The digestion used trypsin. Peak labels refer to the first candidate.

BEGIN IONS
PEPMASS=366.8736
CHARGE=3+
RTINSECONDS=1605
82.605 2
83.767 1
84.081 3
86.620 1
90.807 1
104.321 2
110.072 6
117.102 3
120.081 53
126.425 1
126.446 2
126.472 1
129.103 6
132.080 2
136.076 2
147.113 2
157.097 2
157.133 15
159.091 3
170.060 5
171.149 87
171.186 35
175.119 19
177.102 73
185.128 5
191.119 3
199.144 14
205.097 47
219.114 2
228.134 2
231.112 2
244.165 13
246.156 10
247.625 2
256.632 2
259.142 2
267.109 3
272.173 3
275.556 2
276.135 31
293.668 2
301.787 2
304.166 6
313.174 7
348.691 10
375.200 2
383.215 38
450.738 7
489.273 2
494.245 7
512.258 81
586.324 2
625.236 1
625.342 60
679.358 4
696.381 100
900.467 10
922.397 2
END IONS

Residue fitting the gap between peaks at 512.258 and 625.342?
Observed difference: 113.084. Matching residue: leucine or isoleucine (L/I). Residue mass: 113.084.

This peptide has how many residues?
10 amino acid residues.

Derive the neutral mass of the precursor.
Neutral mass = 3 × (m/z − 1.00728) = 1097.599 Da.

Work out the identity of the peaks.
[(175.119, "y1 +R"), (246.156, "y2 +A"), (383.215, "y3 +H"), (512.258, "y4 +E"), (256.632, "y4++"), (625.342, "y5 +I"), (313.174, "y5++"), (696.381, "y6 +A"), (348.691, "y6++"), (900.467, "y8 +GF"), (450.738, "y8++"), (199.144, "b2 +VV"), (494.245, "y4-H2O"), (247.625, "y4-H2O++"), (304.166, "y5-H2O++"), (679.358, "y6-NH3"), (171.149, "a2"), (129.103, "internal VG-CO"), (157.097, "internal VG"), (157.133, "internal AI-CO"), (177.102, "internal GF-CO"), (185.128, "internal AI"), (191.119, "internal FA-CO"), (205.097, "internal GF"), (219.114, "internal FA"), (267.109, "internal EH"), (276.135, "internal GFA"), (375.200, "internal VGFA"), (110.072, "Imm-H"), (120.081, "Imm-F")]

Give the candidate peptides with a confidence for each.
VVGFAIEHAR
Conf.: 0.99

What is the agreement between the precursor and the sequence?
+0.7 ppm, based on a calculated m/z of 366.8733.

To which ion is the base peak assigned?
Ion: y6. m/z: 696.381. Corresponds to the last 6 residues (AIEHAR), charge 1+.